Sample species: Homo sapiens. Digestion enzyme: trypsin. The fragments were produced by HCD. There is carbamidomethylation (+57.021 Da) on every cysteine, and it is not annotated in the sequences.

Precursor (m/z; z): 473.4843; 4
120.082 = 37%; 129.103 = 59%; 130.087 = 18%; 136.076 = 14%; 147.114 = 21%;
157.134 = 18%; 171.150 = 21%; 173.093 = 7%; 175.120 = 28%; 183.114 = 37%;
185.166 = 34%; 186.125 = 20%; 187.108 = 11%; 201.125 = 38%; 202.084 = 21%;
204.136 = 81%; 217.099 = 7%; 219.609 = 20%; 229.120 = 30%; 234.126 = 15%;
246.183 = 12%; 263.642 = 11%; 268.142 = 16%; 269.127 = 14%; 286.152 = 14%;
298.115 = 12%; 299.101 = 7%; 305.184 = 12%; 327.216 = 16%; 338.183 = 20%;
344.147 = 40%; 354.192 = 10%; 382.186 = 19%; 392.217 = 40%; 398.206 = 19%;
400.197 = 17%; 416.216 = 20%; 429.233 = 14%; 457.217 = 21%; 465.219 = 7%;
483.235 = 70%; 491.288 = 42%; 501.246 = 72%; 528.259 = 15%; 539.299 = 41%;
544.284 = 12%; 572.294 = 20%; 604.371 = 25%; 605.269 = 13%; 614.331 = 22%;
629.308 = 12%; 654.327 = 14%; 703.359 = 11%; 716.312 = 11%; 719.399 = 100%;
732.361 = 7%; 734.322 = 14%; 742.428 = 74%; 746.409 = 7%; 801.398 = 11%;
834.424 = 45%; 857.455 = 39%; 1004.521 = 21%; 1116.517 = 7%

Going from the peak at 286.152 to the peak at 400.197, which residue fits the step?
Gap of 114.045 observed, consistent with residue mass 114.043 for asparagine (N).

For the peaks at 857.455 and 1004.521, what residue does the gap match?
The gap is 147.066, which matches phenylalanine (F), residue mass 147.068.

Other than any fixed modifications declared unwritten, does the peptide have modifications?
Yes. Modification list: deamidation on N16.

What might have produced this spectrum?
{"ERNTAGGSNFDGLRPN[Deamidated]GK": "99%"}

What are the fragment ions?
120.082 -> F immonium; 129.103 -> y1-H2O; 130.087 -> y1-NH3; 147.114 -> y1; 186.125 -> y2-H2O; 187.108 -> y2-NH3; 202.084 -> GGS internal; 204.136 -> y2; 268.142 -> b2-H2O; 269.127 -> b2-NH3; 286.152 -> b2; 327.216 -> GLR internal; 382.186 -> b3-H2O; 398.206 -> y4-H2O; 400.197 -> b3; 416.216 -> y4; 429.233 -> y8++; 483.235 -> b4-H2O; 501.246 -> b4; 629.308 -> b6; 742.428 -> y7; 857.455 -> y8; 1004.521 -> y9

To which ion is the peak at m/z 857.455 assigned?
You are looking at y8 at m/z 857.455, which corresponds to the last 8 residues (DGLRPNGK), charge 1+.

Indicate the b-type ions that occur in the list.
b2, b3, b4 and b6.

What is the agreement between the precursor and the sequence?
The computed m/z is 473.4818; the error is therefore +5.3 ppm.